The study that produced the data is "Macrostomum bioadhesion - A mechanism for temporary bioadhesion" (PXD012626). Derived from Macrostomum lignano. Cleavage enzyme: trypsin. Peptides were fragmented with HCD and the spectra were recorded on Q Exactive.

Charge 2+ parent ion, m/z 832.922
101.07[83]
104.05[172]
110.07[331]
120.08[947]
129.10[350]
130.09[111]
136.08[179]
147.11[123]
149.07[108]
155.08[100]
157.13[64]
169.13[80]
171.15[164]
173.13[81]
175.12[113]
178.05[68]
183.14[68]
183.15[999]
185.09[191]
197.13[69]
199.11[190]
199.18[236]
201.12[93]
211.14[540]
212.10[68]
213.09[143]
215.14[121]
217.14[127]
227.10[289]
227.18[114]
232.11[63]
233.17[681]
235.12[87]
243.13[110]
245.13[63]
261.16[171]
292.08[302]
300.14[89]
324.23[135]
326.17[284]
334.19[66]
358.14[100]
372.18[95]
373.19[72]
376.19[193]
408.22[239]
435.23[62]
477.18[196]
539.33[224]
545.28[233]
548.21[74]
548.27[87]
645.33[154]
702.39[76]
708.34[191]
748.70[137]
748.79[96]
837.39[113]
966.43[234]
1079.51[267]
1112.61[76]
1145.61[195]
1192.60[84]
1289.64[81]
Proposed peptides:
1. LFDPIIEEYHGGFK (99%)
PTMs: none
Formula: C80H113N17O22
Monoisotopic mass: 1663.8246 Da
Intensity explained: 45%
Backbone bonds with an ion: 10 of 13
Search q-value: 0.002
Annotation: 110.07 -> immonium H, 120.08 -> immonium F, 129.10 -> y1-H2O, 130.09 -> y1-NH3, 136.08 -> immonium Y, 147.11 -> y1, 233.17 -> a2, 261.16 -> b2, 324.23 -> internal-PII, 326.17 -> internal-DPI, 372.18 -> internal-IEE, 376.19 -> b3, 408.22 -> y4, 545.28 -> y5, 645.33 -> y11^2, 708.34 -> y6, 837.39 -> y7, 966.43 -> y8, 1079.51 -> y9, 1192.60 -> y10, 1289.64 -> y11